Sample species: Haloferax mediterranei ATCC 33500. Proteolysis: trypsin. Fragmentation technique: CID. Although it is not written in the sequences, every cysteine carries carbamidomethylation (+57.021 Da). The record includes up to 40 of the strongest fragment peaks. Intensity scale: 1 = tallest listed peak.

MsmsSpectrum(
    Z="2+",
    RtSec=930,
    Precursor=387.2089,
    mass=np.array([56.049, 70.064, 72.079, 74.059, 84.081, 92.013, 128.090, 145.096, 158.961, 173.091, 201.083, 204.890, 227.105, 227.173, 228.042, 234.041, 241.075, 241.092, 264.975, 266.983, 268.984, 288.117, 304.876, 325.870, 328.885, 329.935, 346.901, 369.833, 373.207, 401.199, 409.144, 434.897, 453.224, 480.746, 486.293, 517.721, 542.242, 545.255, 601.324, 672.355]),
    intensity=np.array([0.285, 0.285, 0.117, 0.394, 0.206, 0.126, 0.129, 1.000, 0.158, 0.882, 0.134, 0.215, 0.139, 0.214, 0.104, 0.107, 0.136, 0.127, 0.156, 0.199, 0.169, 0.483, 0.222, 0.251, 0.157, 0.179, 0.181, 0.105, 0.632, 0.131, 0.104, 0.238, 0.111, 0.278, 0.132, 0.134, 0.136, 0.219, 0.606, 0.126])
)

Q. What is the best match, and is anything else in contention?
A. TADIPEK [fairly high, 95%]

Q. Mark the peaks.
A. 70.064 (imm(P)), 74.059 (a1), 84.081 (imm(K-NH3)), 145.096 (a2), 173.091 (b2), 288.117 (b3), 373.207 (y3), 401.199 (b4), 486.293 (y4), 601.324 (y5), 672.355 (y6)

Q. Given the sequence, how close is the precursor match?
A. Calculated m/z 387.2056 implies an error of +8.5 ppm.